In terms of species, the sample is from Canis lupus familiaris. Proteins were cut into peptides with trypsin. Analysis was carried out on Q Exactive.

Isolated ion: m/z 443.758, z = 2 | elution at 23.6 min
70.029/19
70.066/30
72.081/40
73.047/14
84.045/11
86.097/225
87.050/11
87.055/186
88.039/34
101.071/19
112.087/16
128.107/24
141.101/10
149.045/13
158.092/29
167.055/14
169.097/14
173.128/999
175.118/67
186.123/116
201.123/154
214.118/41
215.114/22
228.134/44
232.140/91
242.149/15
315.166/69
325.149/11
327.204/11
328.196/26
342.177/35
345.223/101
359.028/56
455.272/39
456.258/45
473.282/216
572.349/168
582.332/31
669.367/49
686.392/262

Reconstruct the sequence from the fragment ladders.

The precursor appears at m/z 443.758 with charge 2+; its neutral mass is 885.501 Da.

From a start of water plus a proton (19.018), the y ions read from the C-terminal end:
y1 175.118: +156.100 = R
y2 232.140: +57.022 = G
y3 345.223: +113.083 = L/I
y4 473.282: +128.059 = Q
y5 572.349: +99.067 = V
y6 686.392: +114.043 = N
From the end of the y ladder to the whole peptide (MH+): 200.12 = a gap that could be L/I + S, or T + V

Here is the b series, read from the N-terminus and starting from a proton (1.007):
b2 201.123: +200.116 = a gap that could be L/I + S, or T + V
b3 315.166: +114.043 = N

The steps fix <gap 200.116>NVQLGR, where a mass stands for residues that they leave open. Each L may be isoleucine.

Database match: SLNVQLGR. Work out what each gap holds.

SL accounts for the 200.116 gap (calc. 200.116).
Peptide mass: 885.503 Da (calculated).

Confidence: very high
What each peak is:
a2: 173.128
y6: 686.392
Imm-L/I: 86.097
y4: 473.282
Imm-N: 87.055
y5: 572.349
b2: 201.123
internal-NV-CO: 186.123
y3: 345.223
y2: 232.140
b3: 315.166
y1: 175.118
y6-NH3: 669.367
y4-NH3: 456.258
internal-LN: 228.134
internal-NV: 214.118
Imm-V: 72.081
y4-H2O: 455.272
internal-NVQ: 342.177
y1-NH3: 158.092
y3-NH3: 328.196
y2-NH3: 215.114
Imm-Q: 101.071
Imm-R-NH3: 112.087
internal-QL: 242.149
internal-LNV: 327.204
Imm-Q-NH3: 84.045